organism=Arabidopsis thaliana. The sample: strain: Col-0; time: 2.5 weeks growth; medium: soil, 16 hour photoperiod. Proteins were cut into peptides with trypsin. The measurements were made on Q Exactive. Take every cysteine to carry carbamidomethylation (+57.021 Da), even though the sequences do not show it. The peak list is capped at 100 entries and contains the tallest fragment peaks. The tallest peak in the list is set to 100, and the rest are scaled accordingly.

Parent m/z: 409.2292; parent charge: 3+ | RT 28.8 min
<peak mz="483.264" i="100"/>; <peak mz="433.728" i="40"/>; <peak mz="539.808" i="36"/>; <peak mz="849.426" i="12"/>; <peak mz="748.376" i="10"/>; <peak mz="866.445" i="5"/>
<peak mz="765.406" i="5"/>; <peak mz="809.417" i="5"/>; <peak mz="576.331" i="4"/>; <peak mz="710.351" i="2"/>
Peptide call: FLVTGDVYRR
How sure: 0.90
Modifications: none | Intensity explained: 97% | Backbone bonds with an ion: 4 of 9 | Neutral mass: 1224.666 Da | Stretches of unproven order: G5-R10
Interpreted peaks: 433.73 [y7²⁺]; 483.26 [y8²⁺]; 539.81 [y9²⁺]; 576.33 [y4-NH3]; 748.38 [y6-NH3]; 765.41 [y6]; 849.43 [y7-NH3]; 866.45 [y7]